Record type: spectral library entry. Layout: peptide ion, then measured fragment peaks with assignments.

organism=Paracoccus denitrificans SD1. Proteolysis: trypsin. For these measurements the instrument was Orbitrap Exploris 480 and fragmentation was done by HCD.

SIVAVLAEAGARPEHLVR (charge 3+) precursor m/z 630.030
136.076 48
143.118 54 int. VA-CO
171.113 85 int. VA
173.129 780 a2
175.119 145 y1
201.123 469 b2
270.182 70 int. VAV
300.192 224 b3
353.218 52 b4-H2O
361.198 57
371.229 157 b4
416.298 47
470.296 43 b5
517.797 71 y9^2
524.328 81 y4
539.773 45
540.273 55
548.281 71
553.316 116 y10^2
617.836 157 y11^2
620.287 23
623.311 350
653.355 436 y12^2
687.388 48
690.321 71
691.321 117
701.382 24 y13-NH3^2
709.897 812 y13^2
722.347 72
750.427 51 y6
759.431 508 y14^2
790.398 47
794.949 999 y15^2
795.101 23
836.446 51
837.433 25
844.483 899 y16^2
905.417 56
1079.524 45
1080.526 48
Conf.: 0.99